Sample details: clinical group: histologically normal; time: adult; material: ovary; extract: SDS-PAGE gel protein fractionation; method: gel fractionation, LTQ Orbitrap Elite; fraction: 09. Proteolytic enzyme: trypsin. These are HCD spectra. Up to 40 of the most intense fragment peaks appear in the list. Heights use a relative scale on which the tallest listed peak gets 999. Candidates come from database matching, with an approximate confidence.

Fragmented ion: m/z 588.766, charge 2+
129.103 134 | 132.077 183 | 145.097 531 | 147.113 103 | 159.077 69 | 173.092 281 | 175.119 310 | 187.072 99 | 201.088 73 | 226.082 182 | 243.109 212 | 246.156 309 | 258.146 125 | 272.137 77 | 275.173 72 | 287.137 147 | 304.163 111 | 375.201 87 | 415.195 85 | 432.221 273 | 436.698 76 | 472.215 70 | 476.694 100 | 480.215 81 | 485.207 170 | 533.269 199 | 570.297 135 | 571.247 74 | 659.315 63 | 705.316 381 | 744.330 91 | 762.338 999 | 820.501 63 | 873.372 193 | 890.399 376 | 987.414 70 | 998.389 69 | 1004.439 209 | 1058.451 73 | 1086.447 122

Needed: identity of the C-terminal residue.
Arginine, written R.

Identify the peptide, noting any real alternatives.
TANQGN(+0.98)GTGEAR
Probability correct: 99%

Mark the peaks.
145.097 = a2+ | 159.077 = int. GT | 173.092 = b2+ | 175.119 = y1+ | 187.072 = int. GE | 201.088 = int. EA | 243.109 = int. NQ | 246.156 = y2+ | 287.137 = b3+ | 375.201 = y3+ | 415.195 = b4+ | 432.221 = y4+ | 436.698 = y9-H2O++ | 472.215 = b5+ | 533.269 = y5+ | 705.316 = y7+ | 744.330 = y8-H2O+ | 762.338 = y8+ | 873.372 = y9-NH3+ | 890.399 = y9+ | 987.414 = y10-NH3+ | 1004.439 = y10+ | 1058.451 = y11-NH3+

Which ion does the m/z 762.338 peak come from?
The ion at m/z 762.338 is y8+, corresponding to the last 8 residues (GNGTGEAR), charge 1+.

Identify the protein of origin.
E3 ubiquitin-protein ligase HECTD3 (HECTD3, Q5T447), residues 572 to 583.

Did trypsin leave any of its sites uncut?
No missed cleavages.

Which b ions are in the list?
b2, b3, b4 and b5.